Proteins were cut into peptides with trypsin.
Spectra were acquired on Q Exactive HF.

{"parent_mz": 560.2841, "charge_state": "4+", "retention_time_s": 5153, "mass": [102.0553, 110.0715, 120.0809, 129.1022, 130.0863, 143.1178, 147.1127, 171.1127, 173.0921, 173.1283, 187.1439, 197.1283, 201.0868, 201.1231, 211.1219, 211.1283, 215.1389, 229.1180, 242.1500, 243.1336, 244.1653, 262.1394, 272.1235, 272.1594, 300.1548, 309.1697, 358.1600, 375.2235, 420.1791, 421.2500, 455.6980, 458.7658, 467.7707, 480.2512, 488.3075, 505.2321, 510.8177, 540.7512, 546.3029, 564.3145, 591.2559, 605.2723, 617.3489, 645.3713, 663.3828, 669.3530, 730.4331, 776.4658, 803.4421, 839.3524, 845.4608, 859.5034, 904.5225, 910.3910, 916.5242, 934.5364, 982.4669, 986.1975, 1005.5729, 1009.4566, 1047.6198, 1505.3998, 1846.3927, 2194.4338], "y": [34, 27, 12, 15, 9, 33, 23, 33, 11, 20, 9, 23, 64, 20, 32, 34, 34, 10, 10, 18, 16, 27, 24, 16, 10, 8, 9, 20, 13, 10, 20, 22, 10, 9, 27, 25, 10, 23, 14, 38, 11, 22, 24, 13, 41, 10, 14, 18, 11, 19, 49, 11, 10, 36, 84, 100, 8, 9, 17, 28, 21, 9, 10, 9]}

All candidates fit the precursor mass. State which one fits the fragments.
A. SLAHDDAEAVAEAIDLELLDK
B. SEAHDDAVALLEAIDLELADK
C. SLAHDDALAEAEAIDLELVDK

Answer: A
Matched b and y ions by option: 17 for A, 4 for B and 4 for C.

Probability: 99%
Fragment assignments: 102.0553 immonium E, 110.0715 immonium H, 129.1022 y1-H2O, 130.0863 y1-NH3, 147.1127 y1, 173.1283 a2, 201.1231 b2, 242.1500 internal-AVA, 244.1653 a3, 262.1394 y2, 272.1235 internal-AEA, 272.1594 b3, 300.1548 internal-EAV, 358.1600 internal-DLE, 375.2235 y3, 420.1791 b8^2+, 455.6980 b9^2+, 488.3075 y4, 505.2321 b10^2+, 540.7512 b11^2+, 605.2723 b12^2+, 617.3489 y5, 730.4331 y6, 839.3524 b8, 845.4608 y7, 910.3910 b9, 1009.4566 b10